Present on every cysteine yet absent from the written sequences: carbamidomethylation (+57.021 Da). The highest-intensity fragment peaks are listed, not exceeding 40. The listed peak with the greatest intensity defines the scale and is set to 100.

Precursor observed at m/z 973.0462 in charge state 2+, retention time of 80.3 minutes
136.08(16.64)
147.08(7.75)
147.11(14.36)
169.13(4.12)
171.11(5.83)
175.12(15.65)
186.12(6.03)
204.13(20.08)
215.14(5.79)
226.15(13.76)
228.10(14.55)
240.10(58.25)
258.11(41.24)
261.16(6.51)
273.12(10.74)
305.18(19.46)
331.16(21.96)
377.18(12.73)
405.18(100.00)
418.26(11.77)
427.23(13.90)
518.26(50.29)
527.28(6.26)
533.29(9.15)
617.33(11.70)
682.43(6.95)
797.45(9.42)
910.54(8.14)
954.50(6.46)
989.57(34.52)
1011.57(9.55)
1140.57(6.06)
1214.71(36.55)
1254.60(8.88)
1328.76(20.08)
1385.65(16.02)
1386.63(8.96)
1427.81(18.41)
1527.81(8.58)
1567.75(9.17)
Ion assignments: 147.11 (y1 +K); 204.13 (y2 +G); 305.18 (y3 +T); 418.26 (y4 +L); 533.29 (y5 +D); 989.57 (y9); 1214.71 (y11 +PK); 1328.76 (y12 +N); 1427.81 (y13 +V); 258.11 (b2 +[Acetyl]-SQ); 405.18 (b3 +F); 518.26 (b4 +I); 617.33 (b5 +V); 1527.81 (b13); 186.12 (y2-H2O); 240.10 (b2-H2O); 377.18 (a3); 215.14 (int(LT)); 226.15 (int(PK)); 261.16 (int(FI)); 682.43 (int(PKPFLV))
Interpretation: [Acetyl]-SQFIVNPKPFLVDLTGK (prob. 99%)
Modified residues: acetylation on the N-terminus
Calculated mass: 1944.0720 Da
Backbone bonds with an ion: 11 of 16
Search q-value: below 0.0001
Protein's organism: Phaeodactylum tricornutum
Neutral mass: 1944.078 Da

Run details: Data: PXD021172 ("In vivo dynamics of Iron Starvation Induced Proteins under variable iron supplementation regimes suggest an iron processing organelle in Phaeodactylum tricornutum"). The sample comes from Phaeodactylum tricornutum. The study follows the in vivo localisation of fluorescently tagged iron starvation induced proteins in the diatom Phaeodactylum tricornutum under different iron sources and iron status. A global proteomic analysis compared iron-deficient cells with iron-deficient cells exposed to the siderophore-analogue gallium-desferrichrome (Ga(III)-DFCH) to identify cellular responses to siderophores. Cells grown in Mf medium, then 3 days iron-deficient ± 1 µM Ga(III)-DFCH; sonication with digitonin, acetone precipitation, trypsin digestion, ZipTip desalting; nanoLC C18 50 cm, 2 h gradient, Q Exactive Plus, HCD Top20 DDA. Experimental condition: material: cells. Proteolysis: trypsin. Measurements were performed with Q Exactive Plus as the instrument.